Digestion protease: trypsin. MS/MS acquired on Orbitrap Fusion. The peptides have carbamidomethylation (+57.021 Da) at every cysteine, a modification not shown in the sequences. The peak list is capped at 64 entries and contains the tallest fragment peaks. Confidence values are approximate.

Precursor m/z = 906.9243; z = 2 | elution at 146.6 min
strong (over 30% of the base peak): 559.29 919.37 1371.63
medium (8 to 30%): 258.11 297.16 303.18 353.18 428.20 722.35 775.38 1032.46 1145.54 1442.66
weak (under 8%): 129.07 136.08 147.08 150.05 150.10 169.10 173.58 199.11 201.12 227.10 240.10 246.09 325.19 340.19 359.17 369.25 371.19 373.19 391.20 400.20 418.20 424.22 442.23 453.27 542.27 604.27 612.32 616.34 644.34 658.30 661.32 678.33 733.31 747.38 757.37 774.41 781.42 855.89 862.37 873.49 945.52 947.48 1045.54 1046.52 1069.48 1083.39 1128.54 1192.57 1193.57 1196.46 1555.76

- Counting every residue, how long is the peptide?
  Peptide length = 16 residues.

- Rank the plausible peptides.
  {"EQIAPELIGEEADDQR": 0.90}

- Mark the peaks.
  169.10 -> AP internal, 199.11 -> PE-28 internal, 227.10 -> PE internal, 240.10 -> b2-18, 258.11 -> b2, 303.18 -> y2, 340.19 -> PEL internal, 353.18 -> b3-18, 371.19 -> b3, 400.20 -> y3-18, 418.20 -> y3, 424.22 -> b4-18, 442.23 -> b4, 453.27 -> PELI internal, 604.27 -> y5, 733.31 -> y6, 862.37 -> y7, 919.37 -> y8, 1032.46 -> y9, 1145.54 -> y10, 1192.57 -> b11-17, 1371.63 -> y12, 1442.66 -> y13, 1555.76 -> y14

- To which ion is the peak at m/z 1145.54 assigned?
  The identity of the m/z 1145.54 peak is y10: the last 10 residues (LIGEEADDQR), charge 1+.

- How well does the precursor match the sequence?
  The m/z calculates to 906.9341, so the error is -10.9 ppm.

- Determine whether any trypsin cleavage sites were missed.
  Missed cleavages: none.